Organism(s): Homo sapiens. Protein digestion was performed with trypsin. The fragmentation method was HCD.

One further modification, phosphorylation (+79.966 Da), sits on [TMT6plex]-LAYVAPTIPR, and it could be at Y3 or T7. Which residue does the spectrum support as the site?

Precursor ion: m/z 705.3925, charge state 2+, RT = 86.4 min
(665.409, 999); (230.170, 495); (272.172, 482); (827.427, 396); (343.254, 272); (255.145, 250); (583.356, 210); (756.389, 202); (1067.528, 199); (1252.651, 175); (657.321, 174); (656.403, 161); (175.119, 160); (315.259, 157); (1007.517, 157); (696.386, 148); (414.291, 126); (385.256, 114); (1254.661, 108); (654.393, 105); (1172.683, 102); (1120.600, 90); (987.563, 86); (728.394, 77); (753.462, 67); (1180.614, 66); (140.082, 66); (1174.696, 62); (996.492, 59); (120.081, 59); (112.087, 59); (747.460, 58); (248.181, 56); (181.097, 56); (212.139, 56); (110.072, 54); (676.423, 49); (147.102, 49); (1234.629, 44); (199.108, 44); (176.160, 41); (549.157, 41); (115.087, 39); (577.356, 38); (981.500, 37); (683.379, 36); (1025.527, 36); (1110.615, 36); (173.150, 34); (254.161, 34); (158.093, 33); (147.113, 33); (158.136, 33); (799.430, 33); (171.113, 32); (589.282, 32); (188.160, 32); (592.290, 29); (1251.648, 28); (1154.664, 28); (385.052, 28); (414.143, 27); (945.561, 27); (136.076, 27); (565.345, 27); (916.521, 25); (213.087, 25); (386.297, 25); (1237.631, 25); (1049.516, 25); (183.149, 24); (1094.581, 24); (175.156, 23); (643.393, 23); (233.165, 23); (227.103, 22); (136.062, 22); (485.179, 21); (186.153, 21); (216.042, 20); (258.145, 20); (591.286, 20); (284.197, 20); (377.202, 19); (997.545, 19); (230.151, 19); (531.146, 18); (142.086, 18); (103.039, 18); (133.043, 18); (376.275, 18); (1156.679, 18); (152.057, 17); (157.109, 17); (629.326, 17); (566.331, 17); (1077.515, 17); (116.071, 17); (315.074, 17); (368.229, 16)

So it is Y3: [TMT6plex]-LAY[Phospho]VAPTIPR. Agreement with y5 at 583.356, b4 at 756.389 and b5 at 827.427 is found for Y3 but not for T7.

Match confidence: firm
Fragment annotation: 175.12 -> y1; 272.17 -> y2; 385.26 -> y3; 583.36 -> y5; 654.39 -> y6; 753.46 -> y7; 996.49 -> y8; 1067.53 -> y9; 343.25 -> b1; 414.29 -> b2; 657.32 -> b3; 756.39 -> b4; 827.43 -> b5; 1025.53 -> b7; 157.11 -> y1-18; 158.09 -> y1-17; 254.16 -> y2-18; 255.15 -> y2-17; 368.23 -> y3-17; 565.35 -> y5-18; 566.33 -> y5-17; 1049.52 -> y9-18; 1007.52 -> b7-18; 1120.60 -> b8-18; 315.26 -> a1; 386.30 -> a2; 629.33 -> a3; 728.39 -> a4; 799.43 -> a5; 656.40 -> precursor-98^2; 696.39 -> precursor-18^2; 171.11 -> internal VA; 181.10 -> internal PT-18; 199.11 -> internal PT; 315.07 -> internal AY[Phospho]; 414.14 -> internal AY[Phospho]V; 485.18 -> internal AY[Phospho]VA; 112.09 -> imm. R-17; 136.08 -> imm. Y; 216.04 -> imm. Y(ph); 230.17 -> intact tag